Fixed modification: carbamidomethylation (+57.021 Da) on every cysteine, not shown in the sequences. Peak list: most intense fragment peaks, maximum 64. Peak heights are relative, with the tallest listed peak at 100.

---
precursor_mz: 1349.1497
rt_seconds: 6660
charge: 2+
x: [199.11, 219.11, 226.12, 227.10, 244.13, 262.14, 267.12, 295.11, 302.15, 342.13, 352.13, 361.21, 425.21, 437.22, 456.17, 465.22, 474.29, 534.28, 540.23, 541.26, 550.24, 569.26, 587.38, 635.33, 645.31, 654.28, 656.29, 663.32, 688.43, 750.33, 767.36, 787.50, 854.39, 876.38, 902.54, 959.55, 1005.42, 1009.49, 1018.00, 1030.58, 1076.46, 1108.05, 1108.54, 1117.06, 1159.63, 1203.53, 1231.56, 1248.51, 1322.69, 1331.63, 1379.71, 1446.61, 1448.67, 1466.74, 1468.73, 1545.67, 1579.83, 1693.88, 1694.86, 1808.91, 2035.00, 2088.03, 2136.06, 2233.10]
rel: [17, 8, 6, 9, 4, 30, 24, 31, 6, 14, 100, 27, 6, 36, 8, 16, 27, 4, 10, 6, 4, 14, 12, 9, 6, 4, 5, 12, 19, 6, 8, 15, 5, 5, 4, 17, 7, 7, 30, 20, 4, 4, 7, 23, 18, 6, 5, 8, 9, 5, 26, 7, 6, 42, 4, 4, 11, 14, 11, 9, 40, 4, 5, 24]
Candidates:
1. YMGLPTPEDNLSGYEAGDVTLLVDK (0.99)
Monoisotopic mass: 2696.2891 Da
Precursor error: -1.6 ppm
Intensity explained: 86%
Bond coverage: 20 of 24
Protein match: Venom dipeptidyl peptidase 4 (100270778, A0A8R2R648)
Location: 1497-1521
Species: Bombyx mori
Order taken from the database: Y1-M2, P7-E8, G17-D18, D24-K25
Fragment annotation:
mz,ion
352.13,b(3)
1466.74,y(14)
2035.00,y(19)
437.22,a(4)
295.11,b(2)
262.14,y(2)
1018.00,y(19)²⁺
474.29,y(4)
361.21,y(3)
1379.71,y(13)
2233.10,y(21)
267.12,a(2)
1117.06,y(21)²⁺
1030.58,y(10)
688.43,y(6)
1159.63,y(11)
199.11,internal PT
959.55,y(9)
465.22,b(4)
787.50,y(7)
569.26,internal PEDNL
1693.88,y(16)
342.13,internal PED
663.32,b(6)
587.38,y(5)
1579.83,y(15)
540.23,internal PTPED
1808.91,y(17)
1322.69,y(12)
635.33,a(6)
227.10,internal PE
456.17,internal PEDN
1009.49,y(19)-NH3²⁺
1108.54,y(21)-NH3²⁺
425.21,internal PTPE
302.15,internal MGL
645.31,b(6)-H2O
2136.06,y(20)
656.29,internal PEDNLS
244.13,y(2)-H2O
654.28,internal PTPEDN
1108.05,y(21)-H2O²⁺

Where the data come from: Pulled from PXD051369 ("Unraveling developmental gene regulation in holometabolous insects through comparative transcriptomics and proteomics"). This sample is of Bombyx mori origin. Conditions of this sample: material: whole animal; time: pupa, day 3 post-pupation; stage: pupa. Peptides were generated by digestion with trypsin. Measured on Orbitrap Exploris 480 (HCD).